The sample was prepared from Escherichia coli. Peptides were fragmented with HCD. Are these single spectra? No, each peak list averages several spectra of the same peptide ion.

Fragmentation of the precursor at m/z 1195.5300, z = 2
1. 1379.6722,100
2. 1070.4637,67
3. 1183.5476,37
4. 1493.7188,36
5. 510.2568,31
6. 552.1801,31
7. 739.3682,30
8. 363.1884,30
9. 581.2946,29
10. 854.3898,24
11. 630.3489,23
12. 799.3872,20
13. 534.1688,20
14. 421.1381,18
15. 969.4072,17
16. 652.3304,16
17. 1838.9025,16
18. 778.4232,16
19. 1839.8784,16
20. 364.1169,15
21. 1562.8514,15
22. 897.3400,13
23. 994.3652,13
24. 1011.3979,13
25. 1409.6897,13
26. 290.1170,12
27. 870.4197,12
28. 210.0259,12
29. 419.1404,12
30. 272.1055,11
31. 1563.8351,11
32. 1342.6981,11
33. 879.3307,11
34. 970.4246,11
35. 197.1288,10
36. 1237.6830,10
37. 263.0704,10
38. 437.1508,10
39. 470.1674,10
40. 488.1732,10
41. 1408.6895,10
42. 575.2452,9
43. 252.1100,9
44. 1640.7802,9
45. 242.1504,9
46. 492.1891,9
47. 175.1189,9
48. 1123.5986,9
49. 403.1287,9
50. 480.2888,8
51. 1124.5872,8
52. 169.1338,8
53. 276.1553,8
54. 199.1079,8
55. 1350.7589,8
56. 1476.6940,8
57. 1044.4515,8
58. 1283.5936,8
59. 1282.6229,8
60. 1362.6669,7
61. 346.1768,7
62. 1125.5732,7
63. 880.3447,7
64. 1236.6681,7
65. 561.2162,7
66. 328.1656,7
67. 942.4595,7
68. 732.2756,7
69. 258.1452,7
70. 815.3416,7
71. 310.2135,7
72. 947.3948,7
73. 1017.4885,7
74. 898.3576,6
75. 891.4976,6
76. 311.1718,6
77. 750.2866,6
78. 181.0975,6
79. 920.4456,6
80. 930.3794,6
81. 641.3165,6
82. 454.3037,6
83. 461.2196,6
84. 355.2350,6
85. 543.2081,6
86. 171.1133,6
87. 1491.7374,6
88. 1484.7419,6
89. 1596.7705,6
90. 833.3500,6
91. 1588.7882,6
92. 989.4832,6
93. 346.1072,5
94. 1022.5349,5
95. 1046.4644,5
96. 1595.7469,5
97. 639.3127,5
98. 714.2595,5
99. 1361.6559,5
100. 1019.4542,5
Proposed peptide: MGTM[Oxidation]DPTFNPVITDDSAAFSEK
How sure: almost certain
Calculated mass: 2389.0454 Da
Bond coverage: 17 of 21
Assignments: 169.1338 -> int. PV-28, 171.1133 -> int. PT-28, 181.0975 -> int. PT-18, 197.1288 -> int. PV, 199.1079 -> int. PT, 258.1452 -> y2-18, 263.0704 -> int. M[Oxidation]D, 272.1055 -> b3-18, 276.1553 -> y2, 290.1170 -> b3, 310.2135 -> int. PVI, 311.1718 -> int. NPV, 328.1656 -> int. PTF-18, 346.1072 -> int. TM[Oxidation]D-18, 346.1768 -> int. PTF, 363.1884 -> y3, 364.1169 -> int. TM[Oxidation]D, 419.1404 -> b4-18, 421.1381 -> int. GTM[Oxidation]D, 437.1508 -> b4, 510.2568 -> y4, 534.1688 -> b5-18, 552.1801 -> b5, 581.2946 -> y5, 641.3165 -> int. PVITDD, 652.3304 -> y6, 732.2756 -> b7-18, 739.3682 -> y7, 750.2866 -> b7, 833.3500 -> b8-64, 854.3898 -> y8, 879.3307 -> b8-18, 880.3447 -> b8-18+i, 897.3400 -> b8, 898.3576 -> b8+i, 947.3948 -> b9-64, 969.4072 -> y9, 970.4246 -> y9+i, 994.3652 -> b9-17, 1011.3979 -> b9, 1044.4515 -> b10-64, 1070.4637 -> y10, 1183.5476 -> y11, 1282.6229 -> y12, 1361.6559 -> y13-18, 1362.6669 -> y13-18+i, 1379.6722 -> y13, 1476.6940 -> y14-17, 1493.7188 -> y14, 1640.7802 -> y15, 1838.9025 -> y17, 1839.8784 -> y17+i